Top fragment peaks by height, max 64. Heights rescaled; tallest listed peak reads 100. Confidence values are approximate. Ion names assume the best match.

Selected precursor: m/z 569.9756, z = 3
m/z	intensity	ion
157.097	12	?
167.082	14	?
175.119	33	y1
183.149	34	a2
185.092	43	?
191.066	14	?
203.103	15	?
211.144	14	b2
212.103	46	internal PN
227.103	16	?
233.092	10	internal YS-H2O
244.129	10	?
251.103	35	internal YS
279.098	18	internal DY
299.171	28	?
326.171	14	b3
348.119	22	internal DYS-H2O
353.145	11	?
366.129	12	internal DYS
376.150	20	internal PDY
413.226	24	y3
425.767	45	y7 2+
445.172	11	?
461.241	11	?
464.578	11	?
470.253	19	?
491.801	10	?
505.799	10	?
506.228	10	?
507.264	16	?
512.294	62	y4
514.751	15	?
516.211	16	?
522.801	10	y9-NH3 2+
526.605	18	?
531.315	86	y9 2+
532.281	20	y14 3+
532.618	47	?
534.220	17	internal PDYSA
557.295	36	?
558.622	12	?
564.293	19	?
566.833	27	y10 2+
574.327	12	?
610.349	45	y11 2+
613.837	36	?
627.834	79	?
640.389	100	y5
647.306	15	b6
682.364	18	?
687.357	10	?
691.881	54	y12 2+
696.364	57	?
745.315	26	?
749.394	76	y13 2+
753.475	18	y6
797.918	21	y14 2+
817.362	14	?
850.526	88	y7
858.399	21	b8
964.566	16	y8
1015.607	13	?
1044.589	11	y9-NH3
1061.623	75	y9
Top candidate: LPDYSAPNPIKVTHR
Posterior probability: 0.99
Lower-ranked matches: nothing close
Formula: C77H122N22O22
Calculated mass: 1706.9104 Da
Intensity explained: 61%
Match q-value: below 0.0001
Neutral mass: 1706.905 Da
Residues whose order the peaks leave open: T13-H14

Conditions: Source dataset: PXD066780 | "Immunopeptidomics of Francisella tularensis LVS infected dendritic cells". Take into account that no protease digestion was applied to these peptides. Mass spectrometer: Q Exactive.